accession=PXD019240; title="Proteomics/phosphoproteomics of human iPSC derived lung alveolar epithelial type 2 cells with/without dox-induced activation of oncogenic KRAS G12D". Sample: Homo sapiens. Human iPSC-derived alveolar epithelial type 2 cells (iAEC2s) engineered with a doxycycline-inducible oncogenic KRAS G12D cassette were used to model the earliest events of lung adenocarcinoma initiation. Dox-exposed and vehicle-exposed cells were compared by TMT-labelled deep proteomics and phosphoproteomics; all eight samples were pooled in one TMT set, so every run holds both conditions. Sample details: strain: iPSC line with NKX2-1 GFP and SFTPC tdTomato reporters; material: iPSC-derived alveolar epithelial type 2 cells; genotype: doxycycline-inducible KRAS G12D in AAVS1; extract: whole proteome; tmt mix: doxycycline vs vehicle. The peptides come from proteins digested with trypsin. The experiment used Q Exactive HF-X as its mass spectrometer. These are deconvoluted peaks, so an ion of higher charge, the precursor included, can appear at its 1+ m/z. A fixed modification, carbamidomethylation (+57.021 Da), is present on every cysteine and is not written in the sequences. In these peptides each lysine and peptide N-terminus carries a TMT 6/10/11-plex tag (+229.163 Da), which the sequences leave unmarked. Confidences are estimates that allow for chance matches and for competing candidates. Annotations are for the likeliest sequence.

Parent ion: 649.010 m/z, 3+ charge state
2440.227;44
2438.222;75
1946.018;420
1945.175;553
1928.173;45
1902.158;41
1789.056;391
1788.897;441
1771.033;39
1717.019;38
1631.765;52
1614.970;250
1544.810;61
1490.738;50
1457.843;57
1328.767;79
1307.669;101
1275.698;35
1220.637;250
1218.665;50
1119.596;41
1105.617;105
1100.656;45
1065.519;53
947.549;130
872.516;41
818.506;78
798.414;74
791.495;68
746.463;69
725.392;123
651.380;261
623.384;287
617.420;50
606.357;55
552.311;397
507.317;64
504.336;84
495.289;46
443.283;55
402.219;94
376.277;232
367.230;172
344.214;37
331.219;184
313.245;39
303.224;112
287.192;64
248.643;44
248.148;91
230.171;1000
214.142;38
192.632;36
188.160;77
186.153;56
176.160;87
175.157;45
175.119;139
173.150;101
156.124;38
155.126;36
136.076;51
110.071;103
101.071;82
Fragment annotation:
376.277 → y1
507.317 → y2
725.392 → y4
287.192 → b1
402.219 → b2
1105.617 → b6
1220.637 → b7
1307.669 → b8
872.516 → b4-H2O
101.071 → immonium Q
230.171 → whole tag
Rank 1: GDKMSQDSMMK (0.90)
PTMs: only the fixed ones | Matched intensity: 26% | Bonds covered: 7 of 10 | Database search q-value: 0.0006 | Source protein: Disabled homolog 2 (DAB2, P98082) | Position in protein: 65-75 | Precursor neutral mass: 1944.008 Da | Residues whose order the peaks leave open: K3-Q6